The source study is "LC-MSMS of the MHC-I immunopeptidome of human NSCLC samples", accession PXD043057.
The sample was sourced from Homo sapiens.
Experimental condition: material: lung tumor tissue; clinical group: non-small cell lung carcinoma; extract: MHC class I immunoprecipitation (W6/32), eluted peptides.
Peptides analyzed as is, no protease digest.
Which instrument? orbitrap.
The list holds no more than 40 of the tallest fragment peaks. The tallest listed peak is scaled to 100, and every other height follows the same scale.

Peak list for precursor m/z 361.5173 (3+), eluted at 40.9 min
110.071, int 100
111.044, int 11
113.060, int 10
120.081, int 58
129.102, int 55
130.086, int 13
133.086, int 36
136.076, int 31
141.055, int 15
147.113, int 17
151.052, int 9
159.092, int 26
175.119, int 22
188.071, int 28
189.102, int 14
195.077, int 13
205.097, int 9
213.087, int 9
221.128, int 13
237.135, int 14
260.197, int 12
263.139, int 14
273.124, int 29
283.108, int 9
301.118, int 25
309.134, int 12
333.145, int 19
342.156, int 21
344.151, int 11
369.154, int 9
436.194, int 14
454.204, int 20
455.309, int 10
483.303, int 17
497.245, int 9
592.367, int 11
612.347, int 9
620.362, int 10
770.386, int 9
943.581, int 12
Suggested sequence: EEGRAVVHW
Conf.: high
Molecular formula: C48H71N15O14
Theoretical neutral mass: 1081.5305 Da
Mass error: -0.4 ppm
Explained intensity: 22%
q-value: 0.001
Species: Homo sapiens
Precursor neutral mass: 1081.530 Da
Fragment annotation: 205.097 is y1+, 342.156 is y2+, 454.204 is b4-H2O+, 110.071 is imm H, 159.092 is imm W